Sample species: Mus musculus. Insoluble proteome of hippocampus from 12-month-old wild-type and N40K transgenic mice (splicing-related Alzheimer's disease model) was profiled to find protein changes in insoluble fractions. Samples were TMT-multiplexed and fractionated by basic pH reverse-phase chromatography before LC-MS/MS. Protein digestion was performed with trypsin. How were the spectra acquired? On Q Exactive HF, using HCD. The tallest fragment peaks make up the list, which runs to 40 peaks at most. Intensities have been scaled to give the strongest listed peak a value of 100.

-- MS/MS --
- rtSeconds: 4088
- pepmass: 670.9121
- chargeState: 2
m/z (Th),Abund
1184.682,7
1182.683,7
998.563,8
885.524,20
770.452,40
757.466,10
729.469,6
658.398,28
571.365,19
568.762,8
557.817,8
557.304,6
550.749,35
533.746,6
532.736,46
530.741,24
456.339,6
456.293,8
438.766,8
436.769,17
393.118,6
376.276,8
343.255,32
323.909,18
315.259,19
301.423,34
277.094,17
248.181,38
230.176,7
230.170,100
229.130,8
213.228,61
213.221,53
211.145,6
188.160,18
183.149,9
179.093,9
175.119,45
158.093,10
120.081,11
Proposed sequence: (tmt)-LLDSVQPIAR
Reliability: 99%
Lower-ranked matches: none close
Bond coverage: 7 of 9
From protein: Androgen receptor (Ar, P19091)
Position in protein: 842-851
Order not shown by the fragments: P7-A9
Fragment ions: cleaved tag = 230.170 | y1 = 175.119 | y7 = 770.452 | b1 = 343.255 | b4 = 658.398 | b6 = 885.524 | b3 = 571.365 | a1 = 315.259 | b5 = 757.466 | y1-NH3 = 158.093 | y9 = 998.563 | y4 = 456.293 | y2-NH3 = 229.130 | b2 = 456.339 | a5 = 729.469